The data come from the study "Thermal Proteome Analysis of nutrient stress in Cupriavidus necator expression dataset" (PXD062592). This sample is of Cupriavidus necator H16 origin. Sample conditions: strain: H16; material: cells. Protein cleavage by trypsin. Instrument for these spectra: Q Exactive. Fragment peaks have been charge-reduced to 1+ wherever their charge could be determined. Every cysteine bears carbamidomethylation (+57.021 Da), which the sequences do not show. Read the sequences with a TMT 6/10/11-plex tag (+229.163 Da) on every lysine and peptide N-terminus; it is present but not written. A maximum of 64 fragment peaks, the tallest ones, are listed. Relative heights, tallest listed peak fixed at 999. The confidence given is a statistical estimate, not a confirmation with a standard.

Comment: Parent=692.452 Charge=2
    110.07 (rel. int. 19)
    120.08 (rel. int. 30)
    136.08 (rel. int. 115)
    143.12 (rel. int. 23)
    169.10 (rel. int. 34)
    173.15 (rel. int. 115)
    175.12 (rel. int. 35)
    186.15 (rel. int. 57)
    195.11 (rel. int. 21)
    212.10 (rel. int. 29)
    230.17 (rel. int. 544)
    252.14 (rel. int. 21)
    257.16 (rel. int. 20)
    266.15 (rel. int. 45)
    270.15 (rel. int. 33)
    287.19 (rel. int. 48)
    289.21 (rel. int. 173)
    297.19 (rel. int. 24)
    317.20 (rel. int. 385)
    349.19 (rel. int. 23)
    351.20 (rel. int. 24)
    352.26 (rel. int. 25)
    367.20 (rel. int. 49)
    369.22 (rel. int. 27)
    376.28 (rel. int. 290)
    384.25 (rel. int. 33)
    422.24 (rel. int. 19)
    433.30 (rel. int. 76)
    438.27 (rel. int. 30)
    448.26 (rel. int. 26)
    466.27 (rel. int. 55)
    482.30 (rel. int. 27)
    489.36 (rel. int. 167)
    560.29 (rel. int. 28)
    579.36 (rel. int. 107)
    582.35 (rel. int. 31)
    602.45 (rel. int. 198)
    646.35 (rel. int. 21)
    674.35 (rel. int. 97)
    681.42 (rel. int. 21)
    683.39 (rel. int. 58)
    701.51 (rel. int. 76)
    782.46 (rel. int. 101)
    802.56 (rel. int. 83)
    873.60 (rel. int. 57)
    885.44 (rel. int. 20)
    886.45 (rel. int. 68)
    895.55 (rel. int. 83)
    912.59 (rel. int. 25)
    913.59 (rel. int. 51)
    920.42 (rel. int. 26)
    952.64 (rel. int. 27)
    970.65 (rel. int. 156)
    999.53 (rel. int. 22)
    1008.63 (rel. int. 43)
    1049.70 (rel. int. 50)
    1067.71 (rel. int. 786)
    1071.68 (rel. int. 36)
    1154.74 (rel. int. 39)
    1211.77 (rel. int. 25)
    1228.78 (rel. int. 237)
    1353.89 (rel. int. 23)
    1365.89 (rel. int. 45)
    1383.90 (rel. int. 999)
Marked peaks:
* 376.28 = y1
* 489.36 = y2
* 602.45 = y3
* 701.51 = y4
* 802.56 = y5
* 873.60 = y6
* 970.65 = y7
* 1067.71 = y8
* 317.20 = b1
* 582.35 = b4
* 683.39 = b5
* 782.46 = b6
* 895.55 = b7
* 1008.63 = b8
* 952.64 = y7-H2O
* 1049.70 = y8-H2O
* 289.21 = a1
* 1383.90 = p
* 169.10 = internal-PA
* 195.11 = internal-PP
* 252.14 = internal-PAT-H2O
* 266.15 = internal-PPA
* 270.15 = internal-PAT
* 367.20 = internal-PPAT
* 369.22 = internal-PATV
* 466.27 = internal-PPATV
* 482.30 = internal-PATVL
* 230.17 = intact tag
Rank 1: SPPATVLIK
ID confidence: very strong
Also possible: none
Calculated monoisotopic mass: 1382.8903 Da; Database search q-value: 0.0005; Source protein: Large ribosomal subunit protein uL11 (rplK, Q0K602); Residues: 73-81; Taxon: Cupriavidus necator; Measured neutral mass: 1382.889 Da; Residues the ladder does not order: none